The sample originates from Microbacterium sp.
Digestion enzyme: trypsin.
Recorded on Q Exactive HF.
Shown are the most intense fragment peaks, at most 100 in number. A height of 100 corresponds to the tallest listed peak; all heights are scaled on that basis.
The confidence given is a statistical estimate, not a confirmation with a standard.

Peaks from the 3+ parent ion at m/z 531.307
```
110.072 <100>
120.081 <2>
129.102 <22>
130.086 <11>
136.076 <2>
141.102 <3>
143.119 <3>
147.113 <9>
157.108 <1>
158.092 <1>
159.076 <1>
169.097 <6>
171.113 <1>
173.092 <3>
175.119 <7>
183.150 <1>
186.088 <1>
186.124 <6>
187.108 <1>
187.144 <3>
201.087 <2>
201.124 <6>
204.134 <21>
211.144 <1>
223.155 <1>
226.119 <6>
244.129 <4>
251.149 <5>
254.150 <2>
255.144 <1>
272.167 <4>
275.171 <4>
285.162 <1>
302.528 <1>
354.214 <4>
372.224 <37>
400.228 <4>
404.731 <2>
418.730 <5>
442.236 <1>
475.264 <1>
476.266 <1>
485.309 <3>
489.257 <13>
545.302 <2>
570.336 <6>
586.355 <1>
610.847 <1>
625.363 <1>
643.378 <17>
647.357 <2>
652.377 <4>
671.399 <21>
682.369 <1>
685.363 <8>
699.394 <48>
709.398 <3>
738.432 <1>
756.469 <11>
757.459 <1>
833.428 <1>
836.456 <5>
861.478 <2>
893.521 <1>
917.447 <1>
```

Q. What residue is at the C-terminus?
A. Lysine, K.

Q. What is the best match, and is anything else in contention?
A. RQFGPLHLGTLPAGK
P(correct): 99%

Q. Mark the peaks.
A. imm(H) (110.07) | imm(F) (120.08) | y1-H2O+ (129.10) | y1-NH3+ (130.09) | int. PA-CO (141.10) | int. LG-CO (143.12) | y1+ (147.11) | int. GT (159.08) | int. PA (169.10) | int. LG (171.11) | int. PL-CO (183.15) | y2-H2O+ (186.12) | y2-NH3+ (187.11) | y2+ (204.13) | int. PL (211.14) | int. LH-CO (223.16) | int. PAG (226.12) | int. LH (251.15) | y3+ (275.17) | y4-H2O+ (354.21) | y4+ (372.22) | b7++ (418.73) | y5+ (485.31) | b4+ (489.26) | b10-H2O++ (545.30) | y6+ (586.36) | b11++ (610.85) | y7-H2O+ (625.36) | y7+ (643.38) | a6+ (671.40) | b6-NH3+ (682.37) | b6+ (699.39) | y14-H2O++ (709.40) | y8+ (756.47) | b7+ (836.46) | y9+ (893.52)
Apparently also in the isolation window: DGRLPLGQADGIQPR (3+), giving y1+ (175.12) | y3+ (400.23) | y5+ (570.34) | b6+ (652.38) | y6+ (685.36)